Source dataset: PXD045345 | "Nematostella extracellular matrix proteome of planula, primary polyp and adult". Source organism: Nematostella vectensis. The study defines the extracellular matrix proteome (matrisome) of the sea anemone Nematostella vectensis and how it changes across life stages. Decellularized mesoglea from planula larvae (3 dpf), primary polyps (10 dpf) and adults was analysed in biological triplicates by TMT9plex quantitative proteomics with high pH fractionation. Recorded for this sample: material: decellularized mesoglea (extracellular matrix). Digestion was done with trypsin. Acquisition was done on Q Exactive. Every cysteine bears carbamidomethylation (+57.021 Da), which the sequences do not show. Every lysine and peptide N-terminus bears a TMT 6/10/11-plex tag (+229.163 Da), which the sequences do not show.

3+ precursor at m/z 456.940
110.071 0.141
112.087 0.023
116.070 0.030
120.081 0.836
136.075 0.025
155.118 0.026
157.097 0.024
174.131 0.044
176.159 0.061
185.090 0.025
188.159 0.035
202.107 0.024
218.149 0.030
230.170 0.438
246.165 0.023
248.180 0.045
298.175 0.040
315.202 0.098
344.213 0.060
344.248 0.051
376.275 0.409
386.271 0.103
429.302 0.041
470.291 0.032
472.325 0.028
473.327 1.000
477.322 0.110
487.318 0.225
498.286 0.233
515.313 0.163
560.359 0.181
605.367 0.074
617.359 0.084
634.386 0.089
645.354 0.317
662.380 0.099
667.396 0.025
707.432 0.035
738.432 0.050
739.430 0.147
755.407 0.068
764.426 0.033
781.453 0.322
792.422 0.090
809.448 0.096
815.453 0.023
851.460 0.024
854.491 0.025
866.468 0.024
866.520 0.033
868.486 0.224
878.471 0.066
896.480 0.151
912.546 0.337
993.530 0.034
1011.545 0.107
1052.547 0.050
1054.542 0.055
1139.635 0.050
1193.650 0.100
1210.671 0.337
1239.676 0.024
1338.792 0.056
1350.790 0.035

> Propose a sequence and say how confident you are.
#1 REFFSPK, probability 99%

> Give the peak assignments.
ion	m/z
y1+	376.275
y2+	473.327
y3+	560.359
y4+	707.432
y5+	854.491
b1+	386.271
b2+	515.313
b3+	662.380
b4+	809.448
b5+	896.480
b6+	993.530
b2-NH3+	498.286
b3-NH3+	645.354
b4-NH3+	792.422
b5-H2O+	878.471
a2+	487.318
a3+	634.386
a4+	781.453
a5+	868.486
SP-CO internal	157.097
SP internal	185.090
immonium R-NH3	112.087
immonium F	120.081
whole tag	230.170

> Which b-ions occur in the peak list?
b1, b2, b3, b4, b5 and b6.

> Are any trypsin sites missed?
Uncut after R1; total 1.